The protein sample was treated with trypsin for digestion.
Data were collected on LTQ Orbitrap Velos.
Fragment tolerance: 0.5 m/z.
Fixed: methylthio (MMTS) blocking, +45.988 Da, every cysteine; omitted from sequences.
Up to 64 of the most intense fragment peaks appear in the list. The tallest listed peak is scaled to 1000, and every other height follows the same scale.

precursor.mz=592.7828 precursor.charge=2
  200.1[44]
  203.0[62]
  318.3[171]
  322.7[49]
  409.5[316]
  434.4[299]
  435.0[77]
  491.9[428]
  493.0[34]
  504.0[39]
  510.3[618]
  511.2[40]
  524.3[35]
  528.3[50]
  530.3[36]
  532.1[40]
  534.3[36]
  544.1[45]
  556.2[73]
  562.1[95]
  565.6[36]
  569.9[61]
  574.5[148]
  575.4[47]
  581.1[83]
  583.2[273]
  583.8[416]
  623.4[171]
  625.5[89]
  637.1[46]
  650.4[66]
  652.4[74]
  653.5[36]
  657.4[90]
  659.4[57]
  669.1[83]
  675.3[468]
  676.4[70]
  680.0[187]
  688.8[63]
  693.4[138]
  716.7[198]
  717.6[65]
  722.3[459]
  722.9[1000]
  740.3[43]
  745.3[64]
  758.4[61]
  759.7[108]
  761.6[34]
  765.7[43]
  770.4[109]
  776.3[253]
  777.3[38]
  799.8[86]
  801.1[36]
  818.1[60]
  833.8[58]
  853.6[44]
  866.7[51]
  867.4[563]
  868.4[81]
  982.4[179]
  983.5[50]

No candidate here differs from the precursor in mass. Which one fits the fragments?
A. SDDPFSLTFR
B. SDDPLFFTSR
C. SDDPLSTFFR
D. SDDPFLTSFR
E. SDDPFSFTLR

(D)

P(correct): 0.99
Fragment annotation: {"y4": 510.3, "y5": 623.4, "y6": 770.4, "y7": 867.4, "y7²⁺": 434.4, "y8²⁺": 491.9, "b2": 203.0, "b5": 562.1, "b6": 675.3, "b7": 776.3, "b7-H2O": 758.4, "y8 or a9": 982.4, "prec-H2O²⁺": 583.8, "y4+i": 511.2, "b6+i": 676.4, "b7+i": 777.3, "y7+i": 868.4}